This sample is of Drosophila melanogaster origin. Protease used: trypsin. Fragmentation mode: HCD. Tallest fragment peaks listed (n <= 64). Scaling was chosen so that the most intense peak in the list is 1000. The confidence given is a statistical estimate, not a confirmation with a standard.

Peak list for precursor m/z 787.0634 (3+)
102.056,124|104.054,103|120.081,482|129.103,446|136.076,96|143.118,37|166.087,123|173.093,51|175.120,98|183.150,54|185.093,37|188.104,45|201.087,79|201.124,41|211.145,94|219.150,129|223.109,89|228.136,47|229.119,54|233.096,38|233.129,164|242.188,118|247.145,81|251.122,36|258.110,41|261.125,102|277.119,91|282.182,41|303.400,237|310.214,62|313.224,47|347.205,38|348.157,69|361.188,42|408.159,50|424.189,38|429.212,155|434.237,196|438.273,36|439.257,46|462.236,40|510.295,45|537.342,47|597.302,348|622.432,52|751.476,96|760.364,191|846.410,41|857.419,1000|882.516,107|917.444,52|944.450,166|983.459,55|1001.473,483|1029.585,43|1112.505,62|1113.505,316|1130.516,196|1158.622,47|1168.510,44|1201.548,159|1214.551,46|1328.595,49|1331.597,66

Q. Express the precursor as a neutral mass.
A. Neutral mass: 2358.168 Da; formula: (m/z − 1.00728) × 3.

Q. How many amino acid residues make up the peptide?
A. 21 residues in total.

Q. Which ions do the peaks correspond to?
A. [(175.120, "y1 +R"), (347.205, "y3 +TA"), (434.237, "y4 +S"), (597.302, "y5 +Y"), (760.364, "y6 +Y"), (857.419, "y7 +P"), (429.212, "y7 2+"), (944.450, "y8 +S"), (1001.473, "y9 +G"), (1130.516, "y10 +E"), (1201.548, "y11 +A"), (242.188, "b2 +LK"), (313.224, "b3 +A"), (622.432, "b6 +PIV"), (751.476, "b7 +E"), (882.516, "b8 +M"), (1029.585, "b9 +F"), (1158.622, "b10 +E"), (983.459, "y9-H2O"), (1112.505, "y10-H2O"), (173.093, "TA internal"), (183.150, "PI-CO internal"), (185.093, "SP internal"), (201.087, "EA internal"), (201.124, "VE-CO internal"), (211.145, "PI internal"), (229.119, "VE internal"), (233.129, "PY-CO internal"), (258.110, "AEG internal"), (261.125, "PY internal"), (277.119, "FE internal"), (282.182, "API internal"), (310.214, "PIV internal"), (348.157, "FEA internal"), (408.159, "EMF internal"), (424.189, "PYY internal"), (439.257, "PIVE internal"), (102.056, "imm(E)"), (104.054, "imm(M)"), (120.081, "imm(F)"), (136.076, "imm(Y)")]

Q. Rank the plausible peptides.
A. LKAPIVEMFEAEGSPYYSTAR (very high)

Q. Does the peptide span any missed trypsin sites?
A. Yes: after K2 (1 in all).

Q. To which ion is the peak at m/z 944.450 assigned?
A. The peak at m/z 944.450 comes from y8, that is, the last 8 residues (SPYYSTAR), charge 1+.

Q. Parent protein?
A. Probable methylcrotonoyl-CoA carboxylase beta chain, mitochondrial (Mccc2, Q9V9A7), residues 520 to 540.

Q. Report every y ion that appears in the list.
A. y1, y3, y4, y5, y6, y7, y8, y9, y10 and y11.